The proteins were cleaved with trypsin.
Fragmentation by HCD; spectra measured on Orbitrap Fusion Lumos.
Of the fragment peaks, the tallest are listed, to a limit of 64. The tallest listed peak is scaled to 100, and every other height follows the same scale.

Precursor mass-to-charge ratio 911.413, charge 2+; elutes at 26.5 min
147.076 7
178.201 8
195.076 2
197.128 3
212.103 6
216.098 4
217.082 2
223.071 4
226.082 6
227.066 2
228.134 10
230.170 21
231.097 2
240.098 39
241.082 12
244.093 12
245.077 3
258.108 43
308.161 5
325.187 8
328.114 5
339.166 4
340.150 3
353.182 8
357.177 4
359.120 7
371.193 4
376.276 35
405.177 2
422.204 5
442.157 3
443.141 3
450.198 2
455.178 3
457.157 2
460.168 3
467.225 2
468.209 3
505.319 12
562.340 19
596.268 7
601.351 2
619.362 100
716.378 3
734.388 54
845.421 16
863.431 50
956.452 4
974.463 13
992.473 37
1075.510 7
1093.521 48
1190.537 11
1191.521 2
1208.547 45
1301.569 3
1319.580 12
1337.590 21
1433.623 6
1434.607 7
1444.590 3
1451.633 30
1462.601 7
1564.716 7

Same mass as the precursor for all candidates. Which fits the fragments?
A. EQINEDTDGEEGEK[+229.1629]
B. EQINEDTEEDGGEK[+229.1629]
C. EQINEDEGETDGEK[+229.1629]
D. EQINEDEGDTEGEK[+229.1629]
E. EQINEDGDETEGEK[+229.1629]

Answer: B
The counts of b and y ions that match are 11 for A, 14 for B, 10 for C, 10 for D and 10 for E.

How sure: 99%
Fragment ions:
* 619.362 = y4
* 734.388 = y5
* 863.431 = y6
* 1093.521 = y8
* 1208.547 = y9
* 258.108 = b2
* 240.098 = b2-H2O
* 992.473 = y7
* 376.276 = y1
* 1451.633 = y11
* 230.170 = tag ion
* 1337.590 = y10
* 562.340 = y3
* 845.421 = y6-H2O
* 974.463 = y7-H2O
* 244.093 = NE internal
* 241.082 = b2-NH3
* 505.319 = y2
* 1319.580 = y10-H2O
* 1190.537 = y9-H2O
* 228.134 = IN internal
* 353.182 = b3-H2O
* 1564.716 = y12
* 1434.607 = y11-NH3
* 1075.510 = y8-H2O
* 596.268 = b5-H2O
* 359.120 = NED internal
* 1433.623 = y11-H2O
* 226.082 = NE-H2O internal
* 357.177 = INE internal
* 216.098 = NE-CO internal
* 339.166 = INE-H2O internal
* 371.193 = b3
* 468.209 = b4-NH3
* 460.168 = NEDT internal
* 716.378 = y5-H2O
* 245.077 = ED internal
* 601.351 = y4-H2O
* 231.097 = TE internal
* 467.225 = b4-H2O
* 217.082 = DT internal
* 1191.521 = y9-NH3
* 227.066 = ED-H2O internal